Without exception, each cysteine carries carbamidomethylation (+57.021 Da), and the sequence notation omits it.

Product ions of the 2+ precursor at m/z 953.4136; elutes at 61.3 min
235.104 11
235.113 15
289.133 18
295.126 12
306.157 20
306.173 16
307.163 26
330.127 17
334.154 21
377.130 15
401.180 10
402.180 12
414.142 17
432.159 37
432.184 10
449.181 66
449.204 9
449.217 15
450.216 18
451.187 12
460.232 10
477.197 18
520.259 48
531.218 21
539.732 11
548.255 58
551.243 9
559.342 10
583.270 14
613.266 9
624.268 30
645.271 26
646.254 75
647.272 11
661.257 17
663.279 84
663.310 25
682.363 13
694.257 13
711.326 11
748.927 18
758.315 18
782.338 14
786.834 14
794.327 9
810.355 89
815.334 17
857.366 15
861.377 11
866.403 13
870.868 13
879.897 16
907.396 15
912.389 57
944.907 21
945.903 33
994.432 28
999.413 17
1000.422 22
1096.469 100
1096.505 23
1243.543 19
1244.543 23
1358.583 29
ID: WFDVDFPSPGPHGGDFE
Confidence: 99%
Next best: none found
Mods: none; Formula: C90H112N20O27; Intensity explained: 59%; Order not shown by the fragments: W1-F2, H12-D15
Peak identities:
295.126 → y2
306.157 → a2
330.127 → int DVD
334.154 → b2
449.181 → b3
477.197 → int FDVD
520.259 → a4
539.732 → y11-H2O++
548.255 → b4
613.266 → y12-H2O++
645.271 → b5-H2O
661.257 → y6
663.279 → b5
711.326 → b13-H2O++
758.315 → y7
786.834 → y15++
810.355 → b6
815.334 → y8
870.868 → b16-H2O++
879.897 → b16++
907.396 → b7
912.389 → y9
944.907 → parent-NH3++
994.432 → b8
999.413 → y10
1096.469 → y11
1243.543 → y12
1244.543 → y12 M+1
1358.583 → y13

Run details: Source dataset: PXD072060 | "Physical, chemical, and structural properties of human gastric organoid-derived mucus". Organisms in this study: Homo sapiens and Sus scrofa domesticus. The digestion used trypsin. Instrument | Bruker Daltonics timsTOF series.